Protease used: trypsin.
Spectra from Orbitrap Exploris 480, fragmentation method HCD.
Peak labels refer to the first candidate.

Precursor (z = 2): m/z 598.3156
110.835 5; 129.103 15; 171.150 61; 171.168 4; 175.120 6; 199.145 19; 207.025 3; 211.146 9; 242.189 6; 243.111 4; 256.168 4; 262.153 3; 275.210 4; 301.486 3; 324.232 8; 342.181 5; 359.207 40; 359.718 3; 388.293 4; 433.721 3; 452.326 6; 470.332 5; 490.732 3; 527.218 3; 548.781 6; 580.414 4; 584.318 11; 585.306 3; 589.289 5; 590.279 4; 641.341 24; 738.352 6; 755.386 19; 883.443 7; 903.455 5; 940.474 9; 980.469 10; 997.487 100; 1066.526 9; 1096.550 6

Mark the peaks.
175.120  y1
262.153  y2
359.207  y3
584.318  y5
641.341  y6
755.386  y7
883.443  y8
940.474  y9
997.487  y10
1096.550  y11
548.781  y11++
199.145  b2
256.168  b3
342.181  y3-NH3
738.352  y7-NH3
980.469  y10-NH3
490.732  y10-NH3++
171.150  a2
243.111  internal QN

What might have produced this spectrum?
VVGGQNGPQPSR
P(correct): 0.99

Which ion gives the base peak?
Ion y10 is the peak at m/z 997.487: the last 10 residues (GGQNGPQPSR), charge 1+.

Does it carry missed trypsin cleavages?
No missed cleavages.

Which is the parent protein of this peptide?
Glycosyltransferase (C3Y92_20270, A0A4P6I652, Solidesulfovibrio carbinolicus), residues 352 to 363.

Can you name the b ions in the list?
b2 and b3.